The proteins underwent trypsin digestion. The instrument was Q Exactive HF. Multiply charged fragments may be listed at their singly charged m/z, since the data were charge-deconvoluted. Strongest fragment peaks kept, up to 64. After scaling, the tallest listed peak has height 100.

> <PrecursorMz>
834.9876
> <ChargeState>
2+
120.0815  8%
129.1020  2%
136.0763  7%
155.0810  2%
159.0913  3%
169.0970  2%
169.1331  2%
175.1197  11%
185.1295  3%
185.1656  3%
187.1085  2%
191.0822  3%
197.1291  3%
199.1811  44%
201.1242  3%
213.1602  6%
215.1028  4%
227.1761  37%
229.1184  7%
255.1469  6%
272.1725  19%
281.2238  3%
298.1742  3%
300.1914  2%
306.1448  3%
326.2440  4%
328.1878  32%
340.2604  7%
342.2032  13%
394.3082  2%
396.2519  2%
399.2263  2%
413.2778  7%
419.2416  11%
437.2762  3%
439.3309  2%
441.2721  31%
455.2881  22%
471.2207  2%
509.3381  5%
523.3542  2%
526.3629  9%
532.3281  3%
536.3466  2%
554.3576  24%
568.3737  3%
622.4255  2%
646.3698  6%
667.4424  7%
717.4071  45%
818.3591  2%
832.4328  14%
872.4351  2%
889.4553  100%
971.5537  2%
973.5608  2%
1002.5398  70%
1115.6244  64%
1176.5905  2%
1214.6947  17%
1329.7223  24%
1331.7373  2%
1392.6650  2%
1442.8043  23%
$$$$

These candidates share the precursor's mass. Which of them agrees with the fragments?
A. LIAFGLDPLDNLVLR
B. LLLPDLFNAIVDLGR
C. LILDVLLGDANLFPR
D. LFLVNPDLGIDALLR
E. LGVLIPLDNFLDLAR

Answer: C
Matched b and y fragment ions: 3 for A, 5 for B, 18 for C, 1 for D and 1 for E.

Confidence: 0.99
Peak annotations:
ion	m/z
y_1	175.1197
y_2	272.1725
y_3	419.2416
y_4	532.3281
y_5	646.3698
y_6	717.4071
y_7	832.4328
y_8	889.4553
y_9	1002.5398
y_10	1115.6244
y_11	1214.6947
y_12	1329.7223
y_13	1442.8043
b_2	227.1761
b_3	340.2604
b_4	455.2881
b_5	554.3576
b_6	667.4424
y_2-NH3	255.1469
y_8-NH3	872.4351
b_4-H2O	437.2762
b_5-H2O	536.3466
a_2	199.1811
a_5	526.3629
internal VL-CO	185.1656
internal DV-CO	187.1085
internal LD-CO	201.1242
internal VL	213.1602
internal DV	215.1028
internal LD	229.1184
internal VLL	326.2440
internal LDV	328.1878
internal ILD	342.2032
internal LLGD	399.2263
internal ILDV	441.2721
immonium F	120.0815